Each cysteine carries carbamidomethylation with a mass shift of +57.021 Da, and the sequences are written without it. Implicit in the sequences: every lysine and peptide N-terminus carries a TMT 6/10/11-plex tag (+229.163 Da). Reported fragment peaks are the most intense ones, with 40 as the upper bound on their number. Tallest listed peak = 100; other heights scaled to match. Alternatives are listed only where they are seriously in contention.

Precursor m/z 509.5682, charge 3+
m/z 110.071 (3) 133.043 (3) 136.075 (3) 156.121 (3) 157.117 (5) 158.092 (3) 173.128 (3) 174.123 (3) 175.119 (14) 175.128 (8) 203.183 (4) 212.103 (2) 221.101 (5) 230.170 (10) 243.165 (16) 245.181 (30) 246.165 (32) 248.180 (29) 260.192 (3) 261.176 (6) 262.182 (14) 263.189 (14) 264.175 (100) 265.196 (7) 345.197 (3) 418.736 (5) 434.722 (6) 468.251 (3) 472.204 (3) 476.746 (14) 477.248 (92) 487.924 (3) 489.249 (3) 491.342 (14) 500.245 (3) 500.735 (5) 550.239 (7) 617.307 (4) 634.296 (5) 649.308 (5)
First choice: N[Deamidated]SGQTCVCTNR
Estimated confidence: 0.85
Modified residues: deamidation on N1
Molecular formula: C55[13C]4H100N19[15N]O23S2
Monoisotopic mass: 1525.6816 Da
Explained intensity: 10%
Backbone bonds with an ion: 6 of 10
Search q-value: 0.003
Interpreted peaks:
175.12  y1
550.24  y4
649.31  y5
345.20  b1
489.25  b3
617.31  b4
158.09  y1-NH3
133.04  immonium C(cam)
230.17  tag ion

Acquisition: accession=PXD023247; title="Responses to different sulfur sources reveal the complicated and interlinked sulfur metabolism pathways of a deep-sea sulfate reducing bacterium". Sample: Oceanidesulfovibrio marinus. The sample: run type: fraction series; strain: CS1; material: cells. Digestion was done with trypsin. Instrument: Q Exactive Plus (fragmentation by HCD).